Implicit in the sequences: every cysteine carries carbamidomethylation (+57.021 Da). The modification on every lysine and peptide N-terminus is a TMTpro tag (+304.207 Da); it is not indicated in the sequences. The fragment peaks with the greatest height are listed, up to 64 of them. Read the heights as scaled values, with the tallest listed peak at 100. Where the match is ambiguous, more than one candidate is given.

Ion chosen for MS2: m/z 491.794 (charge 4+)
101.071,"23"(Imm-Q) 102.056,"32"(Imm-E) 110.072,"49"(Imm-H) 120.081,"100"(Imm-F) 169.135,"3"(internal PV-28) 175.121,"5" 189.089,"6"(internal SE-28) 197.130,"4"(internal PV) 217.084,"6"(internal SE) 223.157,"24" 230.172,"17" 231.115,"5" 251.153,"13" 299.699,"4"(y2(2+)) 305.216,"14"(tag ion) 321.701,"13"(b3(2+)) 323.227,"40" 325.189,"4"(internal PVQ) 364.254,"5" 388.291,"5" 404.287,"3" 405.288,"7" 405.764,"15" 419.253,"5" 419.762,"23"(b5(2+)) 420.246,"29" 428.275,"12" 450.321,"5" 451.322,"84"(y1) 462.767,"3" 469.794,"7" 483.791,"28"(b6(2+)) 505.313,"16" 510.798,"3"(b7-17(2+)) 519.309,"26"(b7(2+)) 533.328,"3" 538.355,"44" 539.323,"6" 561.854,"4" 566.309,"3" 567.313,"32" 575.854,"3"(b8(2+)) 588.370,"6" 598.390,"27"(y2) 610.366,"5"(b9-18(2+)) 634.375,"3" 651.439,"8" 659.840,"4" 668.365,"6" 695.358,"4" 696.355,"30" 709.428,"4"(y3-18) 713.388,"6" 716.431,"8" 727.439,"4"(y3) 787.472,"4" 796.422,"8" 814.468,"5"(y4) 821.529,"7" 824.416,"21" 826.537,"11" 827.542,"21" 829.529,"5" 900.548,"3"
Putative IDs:
1. HISPVQALSEFK, 99%
Modified residues: only the fixed ones | Elemental formula: C78[13C]14H148N18[15N]4O24 | Monoisotopic mass: 1963.1388 Da | Share of listed intensity explained: 50% | Bond coverage: 8 of 11 | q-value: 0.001 | From protein: Catenin alpha-2 (Ctnna2, Q61301) | Location: 937-948 | Protein's organism: Mus musculus

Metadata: Derived from Mus musculus. Experimental condition: material: medial prefrontal cortex. The peptides come from proteins digested with trypsin. Mass spectrometer: Orbitrap Fusion Lumos.